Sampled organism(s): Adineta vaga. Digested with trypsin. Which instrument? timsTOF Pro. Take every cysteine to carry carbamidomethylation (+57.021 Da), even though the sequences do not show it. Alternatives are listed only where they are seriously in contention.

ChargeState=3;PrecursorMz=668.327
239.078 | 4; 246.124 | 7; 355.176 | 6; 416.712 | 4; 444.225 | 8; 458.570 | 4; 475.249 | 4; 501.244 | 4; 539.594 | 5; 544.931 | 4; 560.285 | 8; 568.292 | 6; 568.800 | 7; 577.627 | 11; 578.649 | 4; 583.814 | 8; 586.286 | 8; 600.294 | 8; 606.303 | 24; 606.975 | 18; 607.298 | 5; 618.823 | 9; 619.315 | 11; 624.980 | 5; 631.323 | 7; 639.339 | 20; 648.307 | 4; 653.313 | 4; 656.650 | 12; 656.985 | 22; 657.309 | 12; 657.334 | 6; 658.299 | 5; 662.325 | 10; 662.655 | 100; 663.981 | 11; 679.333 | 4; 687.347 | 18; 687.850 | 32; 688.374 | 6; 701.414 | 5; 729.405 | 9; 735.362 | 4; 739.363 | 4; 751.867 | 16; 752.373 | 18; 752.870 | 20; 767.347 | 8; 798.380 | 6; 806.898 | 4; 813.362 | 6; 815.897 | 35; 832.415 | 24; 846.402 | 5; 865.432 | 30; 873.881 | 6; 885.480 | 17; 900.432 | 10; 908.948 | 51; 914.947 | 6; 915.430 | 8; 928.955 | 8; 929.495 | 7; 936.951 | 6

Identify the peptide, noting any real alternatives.
WSVQEHTFRPPYYHR (almost certain, 99%)

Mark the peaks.
246.124	a2
355.176	b3-H2O
416.712	y6^2+
475.249	y3
501.244	b4
568.292	y8^2+
586.286	b9^2+
606.303	y14^3+
618.823	y9^2+
658.299	internal PPYYH
662.325	precursor-H2O^3+
662.655	precursor-NH3^3+
687.347	y10^2+
735.362	y5
751.867	y11^2+
752.373	y11^2+ iso1
752.870	y11^2+ iso2
767.347	b6
806.898	y12-H2O^2+
815.897	y12^2+
832.415	y6
846.402	b13^2+
865.432	y13^2+
900.432	y14-NH3^2+
908.948	y14^2+
914.947	b14^2+